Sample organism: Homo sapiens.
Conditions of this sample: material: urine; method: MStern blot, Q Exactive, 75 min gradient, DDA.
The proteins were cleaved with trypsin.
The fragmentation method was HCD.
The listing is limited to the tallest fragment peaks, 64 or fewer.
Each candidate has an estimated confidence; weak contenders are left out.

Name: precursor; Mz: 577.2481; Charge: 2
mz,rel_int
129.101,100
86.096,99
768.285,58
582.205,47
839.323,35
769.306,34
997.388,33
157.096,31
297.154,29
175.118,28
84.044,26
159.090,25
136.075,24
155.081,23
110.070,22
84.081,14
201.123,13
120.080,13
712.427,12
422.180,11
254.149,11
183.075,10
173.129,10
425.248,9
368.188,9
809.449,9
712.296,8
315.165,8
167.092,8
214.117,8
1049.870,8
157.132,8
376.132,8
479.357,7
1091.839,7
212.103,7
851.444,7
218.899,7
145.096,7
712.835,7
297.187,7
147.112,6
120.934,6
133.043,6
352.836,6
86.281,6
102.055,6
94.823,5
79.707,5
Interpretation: [+43.0058]-LGTAWC[+57.0215]SC[+57.0215]R
P(correct): 99%
Mods: carbamylation on the N-terminus, carbamidomethylation on C6 and carbamidomethylation on C8; Theoretical neutral mass: 1152.4804 Da; Precursor error: +1.0 ppm; Species: Homo sapiens; Residues the ladder does not order: S7-C8
Assigned peaks:
| m/z | ion |
|---|---|
| 175.12 | y1 |
| 422.18 | y3 |
| 582.21 | y4 |
| 768.29 | y5 |
| 839.32 | y6 |
| 997.39 | y8 |
| 157.10 | b1 |
| 214.12 | b2 |
| 315.17 | b3 |
| 376.13 | y5-NH3++ |
| 297.15 | b3-H2O |
| 368.19 | b4-H2O |
| 129.10 | a1 |
| 86.10 | immonium L/I |
| 133.04 | immonium C(cam) |
| 159.09 | immonium W |